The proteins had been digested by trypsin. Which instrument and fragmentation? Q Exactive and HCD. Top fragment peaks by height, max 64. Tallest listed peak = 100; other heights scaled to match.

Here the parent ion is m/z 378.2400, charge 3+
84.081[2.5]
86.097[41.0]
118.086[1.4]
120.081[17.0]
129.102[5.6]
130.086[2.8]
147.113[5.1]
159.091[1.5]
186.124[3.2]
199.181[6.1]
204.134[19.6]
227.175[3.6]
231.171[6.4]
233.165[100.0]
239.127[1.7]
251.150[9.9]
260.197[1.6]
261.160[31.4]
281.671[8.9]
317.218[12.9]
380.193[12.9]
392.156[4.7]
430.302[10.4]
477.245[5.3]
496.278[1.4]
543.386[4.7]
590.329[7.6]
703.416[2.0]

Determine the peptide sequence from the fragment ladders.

Charge 3+ and m/z 378.2400 put the neutral mass of the precursor at 1131.698 Da.

In the y series, reading runs from the C-terminus and begins at water plus a proton (19.018):
y1 147.113: +128.095 = K
y2 204.134: +57.021 = G
y3 317.218: +113.084 = L/I
y4 430.302: +113.084 = L/I
y5 543.386: +113.084 = L/I
From the last y ion to the whole peptide (MH+): 589.32 = a stretch of undetermined residues

b ladder, read from the N-terminal end, beginning with a proton (1.007):
b2 251.150: +250.143 = a gap, perhaps H + L/I
b3 380.193: +129.043 = E
b4 477.245: +97.052 = P
b5 590.329: +113.084 = L/I
b6 703.416: +113.087 = L/I

Result: (250.143 Da)EPLLLLGK, incomplete where a mass is shown. L stands for leucine or isoleucine, which have the same mass.

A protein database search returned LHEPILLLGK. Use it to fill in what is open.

250.143 = LH (calculated 250.143)
Calculated mass 1131.702 Da; observed 1131.698 Da.

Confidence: 99%
Ions assigned: imm. L/I at 86.097 | y2 at 204.134 | y3 at 317.218 | b3 at 380.193 | y4 at 430.302 | b2 at 251.150 | b5 at 590.329 | int(IL-CO) at 199.181 | y1-H2O at 129.102 | b4 at 477.245 | y1 at 147.113 | y5 at 543.386 | int(IL) at 227.175 | y2-H2O at 186.124 | y1-NH3 at 130.086 | imm. K-NH3 at 84.081 | b6 at 703.416 | b4(2+) at 239.127